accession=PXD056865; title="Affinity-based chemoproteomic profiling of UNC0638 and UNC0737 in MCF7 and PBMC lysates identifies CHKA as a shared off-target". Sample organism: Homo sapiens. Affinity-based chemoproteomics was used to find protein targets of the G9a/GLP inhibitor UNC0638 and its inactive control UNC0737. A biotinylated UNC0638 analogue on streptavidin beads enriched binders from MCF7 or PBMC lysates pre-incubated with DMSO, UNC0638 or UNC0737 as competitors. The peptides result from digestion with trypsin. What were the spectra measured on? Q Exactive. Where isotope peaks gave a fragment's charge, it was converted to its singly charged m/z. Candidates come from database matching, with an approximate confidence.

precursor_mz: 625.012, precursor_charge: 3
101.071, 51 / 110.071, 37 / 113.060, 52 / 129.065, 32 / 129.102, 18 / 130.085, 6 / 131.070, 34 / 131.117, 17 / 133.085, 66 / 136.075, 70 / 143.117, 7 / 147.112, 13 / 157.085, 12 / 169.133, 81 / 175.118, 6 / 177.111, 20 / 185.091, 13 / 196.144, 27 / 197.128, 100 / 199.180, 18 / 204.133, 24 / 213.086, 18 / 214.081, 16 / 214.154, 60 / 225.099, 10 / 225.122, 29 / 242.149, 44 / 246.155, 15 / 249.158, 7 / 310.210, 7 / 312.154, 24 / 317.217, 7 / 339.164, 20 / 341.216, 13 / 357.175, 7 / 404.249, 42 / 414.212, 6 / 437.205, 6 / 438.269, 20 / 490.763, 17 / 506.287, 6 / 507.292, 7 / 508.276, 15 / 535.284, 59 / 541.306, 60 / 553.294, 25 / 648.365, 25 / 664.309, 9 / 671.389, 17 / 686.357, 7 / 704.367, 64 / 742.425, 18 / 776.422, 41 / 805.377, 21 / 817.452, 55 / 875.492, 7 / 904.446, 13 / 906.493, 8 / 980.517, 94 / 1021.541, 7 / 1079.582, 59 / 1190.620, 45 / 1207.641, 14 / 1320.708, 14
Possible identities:
1. QIDPVLQVYLYHSLGK - very strong
Modified residues: none; Elemental formula: C88H137N21O24; Bonds covered: 13 of 15; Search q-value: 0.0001; Protein's organism: Homo sapiens; Observed mass: 1872.014 Da; Stretches of unproven order: Q1-I2, P4-V5
Interpreted peaks:
a1	101.071
imm(H)	110.071
y1-H2O	129.102
y1-NH3	130.085
imm(Y)	136.075
y1	147.112
internal-PV-CO	169.133
internal-DP-CO	185.091
internal-PV	197.128
y2	204.133
internal-DP	213.086
a2	214.154
internal-HS	225.099
b2-NH3	225.122
b2	242.149
internal-PVL	310.210
internal-DPV	312.154
y3	317.217
b3-H2O	339.164
internal-VLQ	341.216
b3	357.175
y4	404.249
internal-LYH	414.212
b4-NH3	437.205
internal-PVLQ	438.269
y8++	490.763
y13+++	506.287
b5-H2O	535.284
y5	541.306
b5	553.294
b6-H2O	648.365
y6-H2O	686.357
y6	704.367
b7-H2O	776.422
y7	817.452
b8-H2O	875.492
y8	980.517
y9	1079.582
y10-NH3	1190.620
y10	1207.641